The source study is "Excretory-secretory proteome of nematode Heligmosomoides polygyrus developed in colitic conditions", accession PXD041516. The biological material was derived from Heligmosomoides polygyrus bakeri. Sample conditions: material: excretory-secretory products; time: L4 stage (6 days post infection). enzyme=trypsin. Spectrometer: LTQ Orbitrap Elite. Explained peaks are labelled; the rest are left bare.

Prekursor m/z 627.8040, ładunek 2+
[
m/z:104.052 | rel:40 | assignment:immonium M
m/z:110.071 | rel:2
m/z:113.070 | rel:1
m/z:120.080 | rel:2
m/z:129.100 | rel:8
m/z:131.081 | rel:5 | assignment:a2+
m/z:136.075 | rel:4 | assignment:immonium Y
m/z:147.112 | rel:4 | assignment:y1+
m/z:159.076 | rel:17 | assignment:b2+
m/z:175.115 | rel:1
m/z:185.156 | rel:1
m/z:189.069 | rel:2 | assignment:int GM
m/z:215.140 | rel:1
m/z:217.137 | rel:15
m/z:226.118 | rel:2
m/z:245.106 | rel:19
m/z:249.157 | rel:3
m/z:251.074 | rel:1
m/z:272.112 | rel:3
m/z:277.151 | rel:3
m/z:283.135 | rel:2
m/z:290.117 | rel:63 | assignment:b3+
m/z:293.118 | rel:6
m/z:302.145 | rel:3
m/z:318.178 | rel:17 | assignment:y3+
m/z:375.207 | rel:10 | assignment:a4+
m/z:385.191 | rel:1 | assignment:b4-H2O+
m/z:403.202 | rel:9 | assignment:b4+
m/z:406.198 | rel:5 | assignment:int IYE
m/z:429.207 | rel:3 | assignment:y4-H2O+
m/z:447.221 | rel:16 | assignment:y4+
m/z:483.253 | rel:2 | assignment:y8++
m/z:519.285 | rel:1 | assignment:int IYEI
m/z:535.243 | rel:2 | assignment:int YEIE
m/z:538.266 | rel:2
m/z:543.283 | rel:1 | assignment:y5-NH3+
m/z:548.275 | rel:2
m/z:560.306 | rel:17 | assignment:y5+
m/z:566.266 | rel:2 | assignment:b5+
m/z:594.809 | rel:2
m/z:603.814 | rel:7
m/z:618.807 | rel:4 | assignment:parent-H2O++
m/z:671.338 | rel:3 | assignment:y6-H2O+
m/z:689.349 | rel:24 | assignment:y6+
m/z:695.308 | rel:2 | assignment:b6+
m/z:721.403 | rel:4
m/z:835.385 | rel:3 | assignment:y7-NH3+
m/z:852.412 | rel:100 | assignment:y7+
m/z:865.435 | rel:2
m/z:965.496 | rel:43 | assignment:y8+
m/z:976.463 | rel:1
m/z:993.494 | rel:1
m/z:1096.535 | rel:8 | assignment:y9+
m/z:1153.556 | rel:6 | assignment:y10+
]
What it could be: {"TGMIYEIEGNK": "very strong, 99%"}
Modified residues: none; Elemental formula: C54H87N13O19S; Monoisotopic mass: 1253.5962 Da; Source protein: Apyrase-4 (apy-4, G4WZY0); Species: Heligmosomoides polygyrus